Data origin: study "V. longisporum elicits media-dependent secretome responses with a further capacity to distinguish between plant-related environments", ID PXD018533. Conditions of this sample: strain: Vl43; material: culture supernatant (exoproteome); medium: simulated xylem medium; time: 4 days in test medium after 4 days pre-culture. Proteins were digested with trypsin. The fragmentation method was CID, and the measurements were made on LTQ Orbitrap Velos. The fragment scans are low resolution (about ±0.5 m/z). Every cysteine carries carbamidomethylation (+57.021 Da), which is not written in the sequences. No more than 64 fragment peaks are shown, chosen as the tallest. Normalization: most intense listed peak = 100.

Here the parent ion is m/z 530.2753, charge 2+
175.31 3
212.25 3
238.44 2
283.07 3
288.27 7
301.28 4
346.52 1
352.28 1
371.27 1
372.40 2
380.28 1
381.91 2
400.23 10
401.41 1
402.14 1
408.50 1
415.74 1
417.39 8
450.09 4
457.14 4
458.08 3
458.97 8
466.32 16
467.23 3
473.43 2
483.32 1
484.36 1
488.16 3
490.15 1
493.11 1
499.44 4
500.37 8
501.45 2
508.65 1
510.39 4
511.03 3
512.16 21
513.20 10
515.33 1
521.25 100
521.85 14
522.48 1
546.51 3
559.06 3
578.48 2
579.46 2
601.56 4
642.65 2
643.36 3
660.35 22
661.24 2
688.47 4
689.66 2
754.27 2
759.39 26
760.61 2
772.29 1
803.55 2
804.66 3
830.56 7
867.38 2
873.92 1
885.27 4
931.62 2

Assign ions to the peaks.
y1	175.31
b3-H2O	212.25
b4-H2O	283.07
y2	288.27
b4	301.28
b5	400.23
b5+i	401.41
y3	417.39
y8^2	466.32
a6	500.37
b6-H2O	510.39
p-H2O^2	521.25
y5	660.35
y5+i	661.24
b8-H2O	754.27
y6	759.39
y7	830.56
y8	931.62

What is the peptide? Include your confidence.
GATAVQDELR
Estimated probability: 0.99
Next best: -